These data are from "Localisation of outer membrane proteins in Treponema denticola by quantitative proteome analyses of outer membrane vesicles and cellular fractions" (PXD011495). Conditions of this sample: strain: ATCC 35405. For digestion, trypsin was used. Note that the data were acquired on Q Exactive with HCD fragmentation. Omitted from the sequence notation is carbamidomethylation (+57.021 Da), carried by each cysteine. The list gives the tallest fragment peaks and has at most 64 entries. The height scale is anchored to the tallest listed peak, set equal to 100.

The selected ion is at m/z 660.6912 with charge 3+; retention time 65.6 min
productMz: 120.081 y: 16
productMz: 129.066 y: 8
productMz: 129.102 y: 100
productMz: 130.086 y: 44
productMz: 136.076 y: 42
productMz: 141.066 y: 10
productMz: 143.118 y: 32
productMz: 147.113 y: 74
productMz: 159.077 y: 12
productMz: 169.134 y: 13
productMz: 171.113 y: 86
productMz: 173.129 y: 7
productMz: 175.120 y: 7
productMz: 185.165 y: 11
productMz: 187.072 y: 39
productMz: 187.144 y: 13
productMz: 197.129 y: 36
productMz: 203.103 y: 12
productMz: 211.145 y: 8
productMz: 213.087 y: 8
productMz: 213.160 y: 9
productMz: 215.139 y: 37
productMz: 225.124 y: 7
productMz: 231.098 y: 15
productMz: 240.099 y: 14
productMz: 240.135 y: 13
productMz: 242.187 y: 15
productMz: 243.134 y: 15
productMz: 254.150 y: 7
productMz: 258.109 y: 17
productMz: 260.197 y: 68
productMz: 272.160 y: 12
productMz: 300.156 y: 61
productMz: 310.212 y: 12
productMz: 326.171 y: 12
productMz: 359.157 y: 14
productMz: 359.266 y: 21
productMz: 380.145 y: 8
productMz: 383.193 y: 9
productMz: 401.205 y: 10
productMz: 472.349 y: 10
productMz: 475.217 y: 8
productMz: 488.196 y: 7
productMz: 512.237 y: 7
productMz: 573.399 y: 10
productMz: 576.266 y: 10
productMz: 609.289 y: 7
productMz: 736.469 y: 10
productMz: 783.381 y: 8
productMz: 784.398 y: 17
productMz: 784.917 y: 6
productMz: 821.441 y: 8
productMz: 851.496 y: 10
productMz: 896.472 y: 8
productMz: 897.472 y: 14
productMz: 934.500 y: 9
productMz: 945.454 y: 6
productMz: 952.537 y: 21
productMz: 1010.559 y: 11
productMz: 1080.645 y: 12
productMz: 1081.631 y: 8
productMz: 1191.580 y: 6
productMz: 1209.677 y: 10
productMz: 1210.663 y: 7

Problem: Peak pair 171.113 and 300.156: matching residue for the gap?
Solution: Spacing 129.043 -> glutamate (E), residue mass 129.043.

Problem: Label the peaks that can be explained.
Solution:
m/z 147.11: y1 +K
m/z 260.20: y2 +L
m/z 359.27: y3 +V
m/z 472.35: y4 +L
m/z 573.40: y5 +T
m/z 851.50: y7 +DY
m/z 952.54: y8 +T
m/z 1209.68: y10 +EK
m/z 171.11: b2 +LG
m/z 300.16: b3 +E
m/z 129.10: y1-H2O
m/z 130.09: y1-NH3
m/z 242.19: y2-H2O
m/z 896.47: y15-H2O++
m/z 143.12: a2
m/z 272.16: a3
m/z 159.08: internal GE-CO
m/z 185.17: internal LV-CO
m/z 187.07: internal GE
m/z 187.14: internal LT-CO
m/z 197.13: internal LT-H2O
m/z 203.10: internal TE-CO
m/z 213.09: internal TE-H2O
m/z 213.16: internal LV
m/z 215.14: internal LT
m/z 225.12: internal EL-H2O
m/z 231.10: internal TE
m/z 240.10: internal EQ-H2O
m/z 243.13: internal EL
m/z 258.11: internal EQ
m/z 359.16: internal TEQ
m/z 380.15: internal TDY
m/z 401.21: internal GELT
m/z 488.20: internal TEQE
m/z 136.08: Y immonium

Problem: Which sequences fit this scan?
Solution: LGELTEQEKTDYTLVLK
Est. probability: 0.98

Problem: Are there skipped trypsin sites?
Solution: The missed-cleavage count is 1, with no cut after K9.

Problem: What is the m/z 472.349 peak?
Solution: The ion y4 accounts for m/z 472.349: the last 4 residues (LVLK), charge 1+.

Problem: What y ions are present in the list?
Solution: y1, y2, y3, y4, y5, y7, y8 and y10.